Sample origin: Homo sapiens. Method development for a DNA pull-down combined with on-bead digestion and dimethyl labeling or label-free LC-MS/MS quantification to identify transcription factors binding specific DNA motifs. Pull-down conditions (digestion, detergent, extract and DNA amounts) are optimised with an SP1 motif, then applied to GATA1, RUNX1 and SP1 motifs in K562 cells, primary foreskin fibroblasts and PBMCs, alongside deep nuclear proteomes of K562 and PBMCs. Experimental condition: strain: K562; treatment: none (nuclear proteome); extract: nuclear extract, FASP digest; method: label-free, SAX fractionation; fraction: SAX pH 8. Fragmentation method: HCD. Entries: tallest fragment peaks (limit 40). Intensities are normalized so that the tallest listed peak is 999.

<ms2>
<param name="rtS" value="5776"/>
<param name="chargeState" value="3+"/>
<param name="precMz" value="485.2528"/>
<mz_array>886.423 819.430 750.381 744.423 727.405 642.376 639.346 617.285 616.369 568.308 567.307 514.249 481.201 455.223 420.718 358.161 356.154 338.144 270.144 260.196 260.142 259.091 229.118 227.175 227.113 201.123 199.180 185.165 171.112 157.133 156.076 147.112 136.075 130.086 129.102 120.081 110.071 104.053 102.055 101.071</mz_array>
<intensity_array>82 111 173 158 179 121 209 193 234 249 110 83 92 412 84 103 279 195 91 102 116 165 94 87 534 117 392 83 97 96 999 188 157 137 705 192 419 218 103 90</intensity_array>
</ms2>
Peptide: MKEEVPTALVEAH (prob. 0.90)
Chemical formula: C63H104N16O21S
Monoisotopic mass: 1452.7283 Da
Error: +5.7 ppm
Protein match: SWI/SNF complex subunit SMARCC2 (SMARCC2, Q8TAQ2)
Species: Homo sapiens
Precursor neutral mass: 1452.737 Da
Identified fragments: 102.055 imm. E; 104.053 imm. M; 110.071 imm. H; 156.076 y1; 201.123 int EV-CO; 227.113 y2; 229.118 int EV; 259.091 int EE; 260.142 b2; 270.144 int PTA; 338.144 y3-H2O; 356.154 y3; 358.161 int EEV; 455.223 y4; 568.308 y5; 639.346 y6; 819.430 y8-H2O; 886.423 b8